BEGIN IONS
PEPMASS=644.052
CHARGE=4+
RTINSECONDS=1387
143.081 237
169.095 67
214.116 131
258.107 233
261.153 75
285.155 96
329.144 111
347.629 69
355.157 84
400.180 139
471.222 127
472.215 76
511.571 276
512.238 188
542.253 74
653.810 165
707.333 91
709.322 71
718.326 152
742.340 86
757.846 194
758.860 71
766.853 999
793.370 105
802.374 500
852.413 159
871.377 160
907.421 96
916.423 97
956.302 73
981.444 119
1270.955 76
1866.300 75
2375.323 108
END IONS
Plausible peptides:
- AADAAAAAEEVAPETEGEEKKDENK [near certain]
Theoretical neutral mass: 2572.1776 Da
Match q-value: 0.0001
From protein: RRM domain-containing protein (rbm-34, Q95QL3)
Position in protein: 90-114
Taxon: Caenorhabditis elegans
Annotation: {"143.081": "b2", "169.095": "internal AP", "214.116": "internal AAA", "258.107": "b3", "261.153": "y2", "285.155": "internal AAAA", "329.144": "b4", "400.180": "b5", "471.222": "b6", "511.571": "y13(3+)", "542.253": "b7", "653.810": "y11(2+)", "709.322": "y12-18(2+)", "718.326": "y12(2+)", "742.340": "b9", "757.846": "y13-18(2+)", "766.853": "y13(2+)", "793.370": "y14-18(2+)", "802.374": "y14(2+)", "871.377": "b10", "907.421": "y16-18(2+)", "916.423": "y16(2+)"}

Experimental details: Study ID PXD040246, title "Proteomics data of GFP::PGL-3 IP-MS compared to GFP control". Taxonomy: Caenorhabditis elegans. Conditions of this sample: material: embryos; treatment: heat stress (26 °C); extract: GFP-Trap immunoprecipitation. Protein cleavage by trypsin. Fragmentation: HCD; instrument: Orbitrap Exploris 480.